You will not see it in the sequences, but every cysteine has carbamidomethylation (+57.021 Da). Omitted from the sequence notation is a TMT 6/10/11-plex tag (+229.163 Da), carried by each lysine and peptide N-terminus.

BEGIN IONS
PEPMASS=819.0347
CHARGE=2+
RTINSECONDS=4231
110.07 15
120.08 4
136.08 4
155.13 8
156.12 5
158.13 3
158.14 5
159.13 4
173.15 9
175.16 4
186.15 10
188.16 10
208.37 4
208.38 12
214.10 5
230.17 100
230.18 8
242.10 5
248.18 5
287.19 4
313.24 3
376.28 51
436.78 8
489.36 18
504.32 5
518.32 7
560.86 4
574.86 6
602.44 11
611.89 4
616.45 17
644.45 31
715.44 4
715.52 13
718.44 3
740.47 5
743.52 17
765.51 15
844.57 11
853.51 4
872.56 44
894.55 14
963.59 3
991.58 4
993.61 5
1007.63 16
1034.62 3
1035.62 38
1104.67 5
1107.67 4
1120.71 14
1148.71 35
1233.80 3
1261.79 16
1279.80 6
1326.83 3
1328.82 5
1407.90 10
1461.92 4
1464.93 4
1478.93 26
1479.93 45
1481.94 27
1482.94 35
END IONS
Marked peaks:
376.28 → y1
489.36 → y2
602.44 → y3
765.51 → y4
894.55 → y5
993.61 → y6
287.19 → b1
644.45 → b2
743.52 → b3
872.56 → b4
436.78 → b4^2
1035.62 → b5
518.32 → b5^2
1148.71 → b6
574.86 → b6^2
1261.79 → b7
616.45 → a2
715.52 → a3
844.57 → a4
1007.63 → a5
1120.71 → a6
1233.80 → a7
136.08 → Imm-Y
230.17 → tag ion
Peptide matches:
- GKVEYLLK (prob. 99%)
Formula: C69[13C]12H136N13[15N]3O18
Calculated monoisotopic mass: 1636.0532 Da
Mass error: +1.0 ppm
Share of listed intensity explained: 60%
Bonds covered: 7 of 7
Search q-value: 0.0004
From protein: Chromobox protein homolog 1 (CBX1, P83916)
Protein positions: 34-41
Taxon: Homo sapiens
Neutral mass: 1636.055 Da
Order not fixed by the main ion series: none

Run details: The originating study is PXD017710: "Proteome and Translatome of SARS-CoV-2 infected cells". Organism: Homo sapiens. Protease used: trypsin. Instrument used: Q Exactive HF. Fragmentation used: HCD.